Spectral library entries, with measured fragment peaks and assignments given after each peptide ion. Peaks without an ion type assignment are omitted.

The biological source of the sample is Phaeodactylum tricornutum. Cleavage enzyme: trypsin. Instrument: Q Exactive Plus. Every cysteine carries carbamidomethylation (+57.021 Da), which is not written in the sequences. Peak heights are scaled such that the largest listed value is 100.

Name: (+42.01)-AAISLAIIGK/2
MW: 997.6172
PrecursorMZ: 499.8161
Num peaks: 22
84.081 3 imm. K-NH3
86.097 100 imm. L/I
129.102 8 y1-H2O
147.112 3 y1
157.133 11 internal-AI-CO
173.128 3 internal-IS-CO
185.092 16 b2
185.128 5 internal-AI
186.123 2 y2-H2O
201.122 7 internal-IS
204.133 12 y2
254.149 2 internal-AIS-H2O
270.180 6 a3
272.159 12 internal-AIS
298.175 6 b3
298.209 2 internal-LAI
317.217 18 y3
367.193 2 b4-H2O
385.244 12 internal-AISL
430.302 2 y4
614.422 3 y6
701.453 23 y7
How sure: very strong

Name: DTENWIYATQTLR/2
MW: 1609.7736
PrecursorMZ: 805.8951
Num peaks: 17
136.075 28 imm. Y
159.091 21 imm. W
175.119 37 y1
189.087 11 a2
199.071 17 b2-H2O
217.081 10 b2
328.113 17 b3-H2O
402.197 8 internal-ATQT
460.166 14 b4
517.307 7 y4
618.355 17 y5
629.219 7 b5-NH3
689.393 36 y6
852.455 100 y7
965.539 56 y8
1151.616 19 y9
1265.656 9 y10
How sure: very strong